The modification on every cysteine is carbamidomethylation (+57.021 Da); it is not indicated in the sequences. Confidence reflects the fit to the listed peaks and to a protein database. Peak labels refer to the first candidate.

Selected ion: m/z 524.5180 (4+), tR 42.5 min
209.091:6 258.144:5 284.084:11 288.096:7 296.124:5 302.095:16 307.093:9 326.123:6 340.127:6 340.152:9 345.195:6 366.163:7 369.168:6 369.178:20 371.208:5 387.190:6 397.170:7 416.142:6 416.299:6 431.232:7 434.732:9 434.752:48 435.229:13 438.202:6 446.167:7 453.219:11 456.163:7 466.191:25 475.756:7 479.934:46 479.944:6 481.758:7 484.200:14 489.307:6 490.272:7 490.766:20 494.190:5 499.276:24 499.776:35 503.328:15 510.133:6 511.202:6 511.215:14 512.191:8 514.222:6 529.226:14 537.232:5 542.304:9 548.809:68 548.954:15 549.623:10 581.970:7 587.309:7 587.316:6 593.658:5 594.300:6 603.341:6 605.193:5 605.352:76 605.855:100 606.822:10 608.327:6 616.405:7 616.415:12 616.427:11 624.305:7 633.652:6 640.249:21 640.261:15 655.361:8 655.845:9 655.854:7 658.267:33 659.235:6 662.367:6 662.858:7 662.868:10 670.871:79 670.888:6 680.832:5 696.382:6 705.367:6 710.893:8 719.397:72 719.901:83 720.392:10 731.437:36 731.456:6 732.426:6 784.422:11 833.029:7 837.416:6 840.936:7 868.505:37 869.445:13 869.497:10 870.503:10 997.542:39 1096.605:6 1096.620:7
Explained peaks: y3 +IRK (416.299); y4 +S (503.328); y5 +L (616.415); y6 +D (731.437); y7 +H (868.505); y7²⁺ (434.752); y8 +E (997.542); y8²⁺ (499.276); y9 +V (1096.605); y9²⁺ (548.809); y10²⁺ +L (605.352); y11²⁺ +M (670.871); y12²⁺ +P (719.397); y12³⁺ (479.934); y14²⁺ +NE (840.936); b3 +EGD (302.095); b5 +LN (529.226); b6 +E (658.267); y8-H2O²⁺ (490.272); y8-NH3²⁺ (490.766); y11-NH3²⁺ (662.367); y12-NH3²⁺ (710.893); b3-H2O (284.084); b4-H2O (397.170); b5-H2O (511.215); b5-NH3 (512.191); b6-H2O (640.261); y10²⁺ 13C (605.855); y12²⁺ 13C (719.901)
Proposed sequence: EGDLNEPMLVEHDLSIRK
Assignment confidence: secure
Elemental formula: C89H147N25O31S | Monoisotopic mass: 2094.0416 Da | Precursor error: +0.6 ppm | Share of listed intensity explained: 61% | Bonds covered: 13 of 17 | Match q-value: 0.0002 | Protein: 3-ketoacyl-CoA thiolase (NEF87_001314, A0ABY6HRC0) | Residues whose order the peaks leave open: E1-D3, I16-K18

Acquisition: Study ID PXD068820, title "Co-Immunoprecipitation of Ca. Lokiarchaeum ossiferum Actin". The sample was prepared from Candidatus Lokiarchaeum ossiferum. The sample: material: formaldehyde-crosslinked cell lysate; treatment: IgG beads (control); extract: immunoprecipitation, on-bead digest. Digestion of the proteins employed trypsin. Spectra from timsTOF HT.